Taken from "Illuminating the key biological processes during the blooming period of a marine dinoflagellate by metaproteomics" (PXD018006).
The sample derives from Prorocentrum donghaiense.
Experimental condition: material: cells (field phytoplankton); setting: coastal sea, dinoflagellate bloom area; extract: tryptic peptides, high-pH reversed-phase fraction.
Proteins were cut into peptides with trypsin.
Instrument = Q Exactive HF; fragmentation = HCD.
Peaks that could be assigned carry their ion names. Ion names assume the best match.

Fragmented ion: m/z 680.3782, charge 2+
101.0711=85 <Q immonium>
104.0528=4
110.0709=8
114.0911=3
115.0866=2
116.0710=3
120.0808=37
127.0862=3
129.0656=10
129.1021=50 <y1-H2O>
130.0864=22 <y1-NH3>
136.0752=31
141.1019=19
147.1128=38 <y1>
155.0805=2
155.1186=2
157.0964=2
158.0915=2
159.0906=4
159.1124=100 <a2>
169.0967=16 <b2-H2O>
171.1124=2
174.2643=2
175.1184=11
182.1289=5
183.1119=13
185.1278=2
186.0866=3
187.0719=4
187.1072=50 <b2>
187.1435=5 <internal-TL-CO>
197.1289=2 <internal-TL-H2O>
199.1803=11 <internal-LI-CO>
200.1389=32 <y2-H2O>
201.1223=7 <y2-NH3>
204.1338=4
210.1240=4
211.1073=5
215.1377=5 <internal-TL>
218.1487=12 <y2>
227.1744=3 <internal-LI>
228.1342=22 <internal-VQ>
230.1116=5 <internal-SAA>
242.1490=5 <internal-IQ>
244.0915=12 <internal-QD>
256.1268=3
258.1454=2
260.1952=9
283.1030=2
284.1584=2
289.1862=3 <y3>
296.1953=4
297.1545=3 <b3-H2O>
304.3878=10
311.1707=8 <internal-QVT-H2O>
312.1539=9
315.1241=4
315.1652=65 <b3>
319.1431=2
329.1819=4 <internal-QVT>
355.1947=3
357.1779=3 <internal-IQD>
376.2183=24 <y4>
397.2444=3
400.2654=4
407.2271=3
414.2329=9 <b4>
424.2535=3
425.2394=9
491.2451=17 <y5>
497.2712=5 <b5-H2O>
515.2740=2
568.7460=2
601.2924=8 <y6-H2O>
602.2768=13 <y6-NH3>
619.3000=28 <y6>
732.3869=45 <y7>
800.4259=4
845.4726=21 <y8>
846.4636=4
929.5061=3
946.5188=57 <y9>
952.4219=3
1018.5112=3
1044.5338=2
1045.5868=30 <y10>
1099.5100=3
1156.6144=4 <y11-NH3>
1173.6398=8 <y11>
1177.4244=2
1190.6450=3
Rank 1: SVQVTLIQDSAAK
Match confidence: almost certain, 99%
Competing matches: -
Mods: none | Precursor mass error: +1.0 ppm | Bonds covered: 11 of 12 | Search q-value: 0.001 | Protein: NAD(P)-binding domain-containing protein (PCOR1329_LOCUS36909, A0ABN9T9J2) | Residues: 28-40 | Order taken from the database: S1-V2